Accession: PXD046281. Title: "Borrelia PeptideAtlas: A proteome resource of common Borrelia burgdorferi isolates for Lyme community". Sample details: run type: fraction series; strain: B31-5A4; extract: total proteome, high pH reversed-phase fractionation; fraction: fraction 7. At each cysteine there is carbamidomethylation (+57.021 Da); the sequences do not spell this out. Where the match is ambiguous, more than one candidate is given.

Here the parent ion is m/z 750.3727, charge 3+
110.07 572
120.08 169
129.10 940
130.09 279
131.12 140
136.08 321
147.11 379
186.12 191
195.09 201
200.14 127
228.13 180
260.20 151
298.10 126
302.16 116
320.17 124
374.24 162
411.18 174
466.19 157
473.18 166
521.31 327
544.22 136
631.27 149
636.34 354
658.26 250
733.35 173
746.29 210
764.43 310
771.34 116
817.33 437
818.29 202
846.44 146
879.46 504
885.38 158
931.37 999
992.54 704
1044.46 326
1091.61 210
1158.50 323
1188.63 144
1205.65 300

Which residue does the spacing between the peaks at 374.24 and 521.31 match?
The residue matching the gap of 147.07 is phenylalanine (F), residue mass 147.07.

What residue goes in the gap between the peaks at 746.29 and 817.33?
Difference 71.04, in line with alanine (A) (residue mass 71.04).

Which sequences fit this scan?
ICHGYDANLNVLDKDFNLK (confidence 99%)

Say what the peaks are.
b8 (931.37), y1-H2O (129.10), y8 (992.54), imm. H (110.07), y7 (879.46), b7 (817.33), y1 (147.11), y5 (636.34), y4 (521.31), b9 (1044.46), b10 (1158.50), imm. Y (136.08), y6 (764.43), y10 (1205.65), y1-NH3 (130.09), b6 (746.29), y9 (1091.61), internal HG (195.09), internal NL (228.13), b3 (411.18), imm. F (120.08), internal HGYD (473.18), y3 (374.24), b8++ (466.19), y2 (260.20), b5 (631.27), y10-NH3 (1188.63), internal NL-CO (200.14), internal CH (298.10)

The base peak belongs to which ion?
m/z 931.37 is due to b8, that is, the first 8 residues (ICHGYDAN), charge 1+.

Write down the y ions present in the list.
y1, y2, y3, y4, y5, y6, y7, y8, y9 and y10.